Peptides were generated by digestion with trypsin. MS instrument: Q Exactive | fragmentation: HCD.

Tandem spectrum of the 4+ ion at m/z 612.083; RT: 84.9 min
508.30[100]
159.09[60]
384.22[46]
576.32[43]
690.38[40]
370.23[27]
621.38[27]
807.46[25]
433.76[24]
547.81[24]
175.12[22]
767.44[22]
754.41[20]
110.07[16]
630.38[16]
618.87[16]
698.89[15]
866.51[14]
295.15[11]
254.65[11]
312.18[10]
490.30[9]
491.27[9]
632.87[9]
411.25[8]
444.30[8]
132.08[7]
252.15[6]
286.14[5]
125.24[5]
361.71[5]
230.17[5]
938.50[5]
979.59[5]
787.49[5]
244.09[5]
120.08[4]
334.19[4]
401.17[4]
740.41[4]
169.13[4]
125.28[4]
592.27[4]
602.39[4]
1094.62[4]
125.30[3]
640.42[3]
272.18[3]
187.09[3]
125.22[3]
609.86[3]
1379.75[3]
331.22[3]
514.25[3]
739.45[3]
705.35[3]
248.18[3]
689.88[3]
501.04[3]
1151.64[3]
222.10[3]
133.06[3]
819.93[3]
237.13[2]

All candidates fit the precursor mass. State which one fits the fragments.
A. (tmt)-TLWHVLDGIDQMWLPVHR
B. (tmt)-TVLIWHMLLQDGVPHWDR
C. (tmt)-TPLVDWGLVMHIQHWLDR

A. Matched b and y ions: 26 for A, 4 for B and 3 for C.

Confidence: 0.99
Fragment ions: 175.12 = y1; 312.18 = y2; 411.25 = y3; 508.30 = y4; 254.65 = y4++; 621.38 = y5; 807.46 = y6; 938.50 = y7; 331.22 = b1; 444.30 = b2; 630.38 = b3; 767.44 = b4; 384.22 = b4++; 866.51 = b5; 433.76 = b5++; 979.59 = b6; 490.30 = b6++; 1094.62 = b7; 547.81 = b7++; 1151.64 = b8; 576.32 = b8++; 632.87 = b9++; 1379.75 = b10; 690.38 = b10++; 754.41 = b11++; 819.93 = b12++; 295.15 = y2-NH3; 491.27 = y4-NH3; 602.39 = a3; 739.45 = a4; 237.13 = int HV; 244.09 = int DQ; 286.14 = int LDG; 334.19 = int PVH; 401.17 = int DGID; 110.07 = imm H; 159.09 = imm W; 230.17 = cleaved tag
Probable co-eluting peptide: (tmt)-LSPLFINLISDQSR/3 at m/z 611.35, with 592.27 = y5; 640.42 = b4; 705.35 = y6; 787.49 = b5